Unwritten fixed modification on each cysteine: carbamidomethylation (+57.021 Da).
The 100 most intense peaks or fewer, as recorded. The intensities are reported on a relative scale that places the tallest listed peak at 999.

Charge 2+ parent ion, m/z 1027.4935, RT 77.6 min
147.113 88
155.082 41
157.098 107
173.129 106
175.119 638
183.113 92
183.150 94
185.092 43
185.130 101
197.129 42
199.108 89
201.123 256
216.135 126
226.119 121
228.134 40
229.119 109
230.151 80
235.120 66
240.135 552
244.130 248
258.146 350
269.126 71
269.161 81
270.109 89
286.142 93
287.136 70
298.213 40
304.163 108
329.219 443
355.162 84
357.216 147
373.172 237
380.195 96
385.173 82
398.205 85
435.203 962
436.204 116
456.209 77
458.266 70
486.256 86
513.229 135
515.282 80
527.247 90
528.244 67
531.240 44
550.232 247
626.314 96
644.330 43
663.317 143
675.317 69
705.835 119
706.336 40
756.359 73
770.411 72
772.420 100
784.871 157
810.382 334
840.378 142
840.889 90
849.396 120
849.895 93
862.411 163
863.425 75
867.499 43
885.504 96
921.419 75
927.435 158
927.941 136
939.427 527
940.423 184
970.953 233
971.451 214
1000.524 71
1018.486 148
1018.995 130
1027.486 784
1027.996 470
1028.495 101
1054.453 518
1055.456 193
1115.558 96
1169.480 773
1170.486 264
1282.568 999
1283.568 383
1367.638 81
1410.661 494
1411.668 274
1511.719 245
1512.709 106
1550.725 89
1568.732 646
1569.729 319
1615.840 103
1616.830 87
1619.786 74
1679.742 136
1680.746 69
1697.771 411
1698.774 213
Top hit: ISGVEGTKLDDEFLDMER
Confidence in the match: 0.99
Modifications: none; Molecular formula: C87H140N22O33S; Calculated mass: 2052.9674 Da; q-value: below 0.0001; From protein: BAR domain-containing protein (SH3GL3, A0ABI7XX88); Organism: Felis catus; Precursor neutral mass: 2052.972 Da; Residues the ladder does not order: none
Fragment ions:
157.10 internal GV
173.13 a2
175.12 y1
183.11 b2-H2O
201.12 b2
226.12 internal SGV-H2O
229.12 internal VE
230.15 a3
240.14 b3-H2O
244.13 internal SGV
258.15 b3
286.14 internal GVE
287.14 y2-NH3
304.16 y2
329.22 a4
357.22 b4
373.17 internal SGVE
435.20 y3
436.20 y3 isotope
458.27 a5
486.26 b5
550.23 y4
626.31 b7-H2O
644.33 b7
663.32 y5
705.84 y11(2+)
706.34 y11(2+) isotope
756.36 y12(2+)
772.42 b8
784.87 y13(2+)
810.38 y6
840.38 y14-H2O(2+)
849.40 y14(2+)
849.90 y14(2+) isotope
867.50 b9-H2O
885.50 b9
921.42 y7-H2O
927.44 y16(2+)
927.94 y16(2+) isotope
939.43 y7
940.42 y7 isotope
970.95 y17(2+)
971.45 y17(2+) isotope
1000.52 b10
1018.49 precursor-H2O(2+)
1019.00 precursor-H2O(2+) isotope
1054.45 y8
1055.46 y8 isotope
1115.56 b11
1169.48 y9
1170.49 y9 isotope
1282.57 y10
1283.57 y10 isotope
1410.66 y11
1411.67 y11 isotope
1511.72 y12
1550.73 y13-H2O
1568.73 y13
1569.73 y13 isotope
1619.79 b15
1679.74 y14-H2O
1680.75 y14-H2O isotope
1697.77 y14
1698.77 y14 isotope

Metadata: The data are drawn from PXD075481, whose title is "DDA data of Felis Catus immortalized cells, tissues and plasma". Material from Felis catus was analysed. The sample: material: brain tissue; health: healthy. Enzyme used for proteolysis: trypsin. The spectra come from Q Exactive HF, and fragmentation was by HCD.